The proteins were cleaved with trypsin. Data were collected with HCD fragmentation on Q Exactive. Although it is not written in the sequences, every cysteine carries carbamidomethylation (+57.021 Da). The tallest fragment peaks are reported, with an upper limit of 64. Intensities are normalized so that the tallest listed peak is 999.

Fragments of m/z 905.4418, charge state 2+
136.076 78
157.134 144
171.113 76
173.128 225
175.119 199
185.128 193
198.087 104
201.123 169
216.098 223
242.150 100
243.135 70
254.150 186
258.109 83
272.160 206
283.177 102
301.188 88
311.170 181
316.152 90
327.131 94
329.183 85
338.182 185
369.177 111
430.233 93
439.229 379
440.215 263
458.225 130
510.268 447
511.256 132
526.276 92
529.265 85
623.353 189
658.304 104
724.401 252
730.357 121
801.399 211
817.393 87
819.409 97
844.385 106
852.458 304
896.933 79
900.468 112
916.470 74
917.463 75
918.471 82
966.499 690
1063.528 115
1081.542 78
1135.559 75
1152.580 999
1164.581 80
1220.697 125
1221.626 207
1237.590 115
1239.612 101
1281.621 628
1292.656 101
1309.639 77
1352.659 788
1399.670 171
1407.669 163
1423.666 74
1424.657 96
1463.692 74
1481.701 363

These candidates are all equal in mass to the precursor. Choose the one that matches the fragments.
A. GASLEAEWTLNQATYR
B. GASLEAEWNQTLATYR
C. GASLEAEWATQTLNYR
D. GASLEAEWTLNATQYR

Candidate B, GASLEAEWNQTLATYR.

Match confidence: very strong, 99%
Assigned peaks: immonium Y at 136.08, internal-LA-CO at 157.13, internal-SL-CO at 173.13, y1 at 175.12, internal-LA at 185.13, b3-H2O at 198.09, internal-SL at 201.12, b3 at 216.10, internal-LE at 243.14, internal-ASL-H2O at 254.15, internal-ASL at 272.16, a4 at 301.19, b4-H2O at 311.17, b4 at 329.18, y2 at 338.18, a5 at 430.23, y3 at 439.23, b5-H2O at 440.22, b5 at 458.23, y4 at 510.27, b6-H2O at 511.26, b6 at 529.27, y5 at 623.35, b7 at 658.30, y6 at 724.40, b8 at 844.39, y7 at 852.46, precursor-NH3^2+ at 896.93, y8 at 966.50, y9-NH3 at 1135.56, y9 at 1152.58, y10 at 1281.62, y11 at 1352.66, y12-H2O at 1463.69, y12 at 1481.70